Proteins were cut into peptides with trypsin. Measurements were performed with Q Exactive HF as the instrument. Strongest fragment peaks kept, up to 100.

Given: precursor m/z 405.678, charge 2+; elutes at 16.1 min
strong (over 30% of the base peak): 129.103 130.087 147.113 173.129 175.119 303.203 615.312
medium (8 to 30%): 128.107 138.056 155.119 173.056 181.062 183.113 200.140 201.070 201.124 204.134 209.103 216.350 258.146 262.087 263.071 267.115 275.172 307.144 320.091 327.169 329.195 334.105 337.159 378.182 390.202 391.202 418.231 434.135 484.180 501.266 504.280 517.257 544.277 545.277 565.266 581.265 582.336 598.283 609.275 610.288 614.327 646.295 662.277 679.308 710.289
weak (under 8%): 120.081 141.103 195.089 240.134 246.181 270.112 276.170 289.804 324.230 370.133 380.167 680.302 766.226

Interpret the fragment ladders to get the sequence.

From precursor m/z 405.678 and charge 2+, the neutral mass comes to 809.341 Da.

Stepping through the y ions from the C-terminus, beginning from water plus a proton (19.018):
y1 147.113: +128.095 = K
y2 246.181: +99.068 = V
y3 303.203: +57.022 = G
y4 418.231: +115.028 = D
y5 565.266: +147.035 = M(+15.99)
y6 679.308: +114.042 = N
Going from the last y ion to the whole peptide (MH+): 131.04 = M

Sequence matched: MNM(+15.99)DGVK (theoretical mass 809.341 Da).

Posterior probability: 99%
Labelled peaks: [(147.11, "y1"), (246.18, "y2"), (303.20, "y3"), (418.23, "y4"), (565.27, "y5"), (679.31, "y6"), (129.10, "y1-H2O"), (130.09, "y1-NH3"), (501.27, "y5-CH4SO"), (615.31, "y6-CH4SO"), (662.28, "y6-NH3")]